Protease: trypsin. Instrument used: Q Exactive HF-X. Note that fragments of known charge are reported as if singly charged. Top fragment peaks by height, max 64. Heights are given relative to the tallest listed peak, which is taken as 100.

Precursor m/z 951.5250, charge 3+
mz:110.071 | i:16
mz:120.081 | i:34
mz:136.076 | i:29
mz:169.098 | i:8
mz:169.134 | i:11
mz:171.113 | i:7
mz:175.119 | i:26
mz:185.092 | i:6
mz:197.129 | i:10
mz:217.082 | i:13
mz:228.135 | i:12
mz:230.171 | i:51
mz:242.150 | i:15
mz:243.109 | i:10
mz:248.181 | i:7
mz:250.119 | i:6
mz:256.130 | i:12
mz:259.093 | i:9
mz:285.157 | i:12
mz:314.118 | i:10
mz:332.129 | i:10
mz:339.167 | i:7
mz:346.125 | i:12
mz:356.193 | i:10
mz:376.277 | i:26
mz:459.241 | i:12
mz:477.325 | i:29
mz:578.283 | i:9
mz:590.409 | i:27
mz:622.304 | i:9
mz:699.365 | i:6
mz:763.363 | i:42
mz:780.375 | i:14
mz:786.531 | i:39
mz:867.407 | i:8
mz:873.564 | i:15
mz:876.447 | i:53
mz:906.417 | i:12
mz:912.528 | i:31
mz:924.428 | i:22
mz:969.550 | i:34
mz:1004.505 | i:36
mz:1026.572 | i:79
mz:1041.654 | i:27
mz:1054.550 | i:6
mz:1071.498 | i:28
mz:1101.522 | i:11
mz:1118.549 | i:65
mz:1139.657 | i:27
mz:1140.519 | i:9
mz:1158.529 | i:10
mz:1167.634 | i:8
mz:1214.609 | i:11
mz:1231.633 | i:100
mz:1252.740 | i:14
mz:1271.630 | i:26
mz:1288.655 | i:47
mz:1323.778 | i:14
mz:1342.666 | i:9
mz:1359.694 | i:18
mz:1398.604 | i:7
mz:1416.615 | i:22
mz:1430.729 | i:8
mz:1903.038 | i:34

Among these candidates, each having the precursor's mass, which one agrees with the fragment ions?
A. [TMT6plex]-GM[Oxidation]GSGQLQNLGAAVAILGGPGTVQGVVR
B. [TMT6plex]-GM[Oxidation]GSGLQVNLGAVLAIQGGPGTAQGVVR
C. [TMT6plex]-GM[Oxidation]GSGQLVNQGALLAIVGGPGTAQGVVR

Answer: A, [TMT6plex]-GM[Oxidation]GSGQLQNLGAAVAILGGPGTVQGVVR.

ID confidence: 99%
Peak annotations: [(175.119, "y1"), (912.528, "y9"), (969.550, "y10"), (1026.572, "y11"), (1139.657, "y12"), (1252.740, "y13"), (1323.778, "y14"), (578.283, "b4"), (763.363, "b6"), (876.447, "b7"), (1004.505, "b8"), (1118.549, "b9"), (1231.633, "b10"), (1288.655, "b11"), (1359.694, "b12"), (1430.729, "b13"), (699.365, "b6-CH4SO"), (1054.550, "b9-CH4SO"), (1101.522, "b9-NH3"), (1167.634, "b10-CH4SO"), (1214.609, "b10-NH3"), (1271.630, "b11-NH3"), (1342.666, "b12-NH3"), (171.113, "int LG"), (228.135, "int NL"), (242.150, "int QL"), (243.109, "int QN"), (256.130, "int PGT"), (285.157, "int NLG"), (356.193, "int LQN"), (230.171, "cleaved tag")]